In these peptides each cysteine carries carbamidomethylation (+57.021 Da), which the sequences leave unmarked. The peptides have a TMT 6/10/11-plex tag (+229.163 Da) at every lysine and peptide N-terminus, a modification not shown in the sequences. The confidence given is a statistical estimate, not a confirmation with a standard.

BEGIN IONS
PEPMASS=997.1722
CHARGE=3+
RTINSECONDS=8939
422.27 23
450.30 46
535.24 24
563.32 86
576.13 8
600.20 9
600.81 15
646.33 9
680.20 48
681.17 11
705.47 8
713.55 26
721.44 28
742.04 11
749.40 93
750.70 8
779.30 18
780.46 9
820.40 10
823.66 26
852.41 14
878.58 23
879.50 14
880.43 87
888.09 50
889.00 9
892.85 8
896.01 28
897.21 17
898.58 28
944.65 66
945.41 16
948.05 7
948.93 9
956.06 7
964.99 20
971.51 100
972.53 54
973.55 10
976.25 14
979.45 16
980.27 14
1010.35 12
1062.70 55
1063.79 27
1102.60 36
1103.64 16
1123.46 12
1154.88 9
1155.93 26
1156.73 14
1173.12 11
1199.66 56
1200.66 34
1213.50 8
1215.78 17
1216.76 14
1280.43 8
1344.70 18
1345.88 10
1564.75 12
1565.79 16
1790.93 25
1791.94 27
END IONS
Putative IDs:
1) FGMN(deam)VVLAHPEGYELMPEVIETAGR, fairly high, 95%
Modifications: deamidation on N4 | Formula: C131[13C]4H210N31[15N]O40S2 | Monoisotopic mass: 2988.4928 Da | Precursor mass error: +0.7 ppm | Bond coverage: 14 of 24 | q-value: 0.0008 | Protein: ornithine carbamoyltransferase (PAPYR_676, M4QW99)
Assigned peaks: 971.51 (y(9)), 944.65 (b(15)++), 1199.66 (b(9)), 1062.70 (b(8)), 972.53 (y(9) isotope), 888.09 (b(14)++), 1102.60 (y(10)), 1200.66 (b(9) isotope), 896.01 (y(16)++), 1791.94 (y(16) isotope), 1063.79 (b(8) isotope), 823.66 (b(13)++), 713.55 (b(11)++), 1155.93 (y(21)++), 1790.93 (y(16)), 878.58 (b(6)), 779.30 (b(5)), 1344.70 (y(12)), 1215.78 (y(11)), 1103.64 (y(10) isotope), 879.50 (b(6) isotope), 1216.76 (y(11) isotope), 1010.35 (b(16)++), 1564.75 (y(14)), 1123.46 (b(18)++), 742.04 (b(12)++), 1345.88 (y(12) isotope), 646.33 (y(6)), 780.46 (b(5) isotope), 1213.50 (y(22)++)

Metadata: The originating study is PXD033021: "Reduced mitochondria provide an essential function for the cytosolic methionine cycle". The origin of the sample is Paratrimastix pyriformis. The sample: material: cells; tmt channels: differential centrifugation subcellular fractions (LOPIT). Digested with trypsin. These are CID spectra acquired on Orbitrap Fusion. Fragment m/z values are accurate only to about 0.5.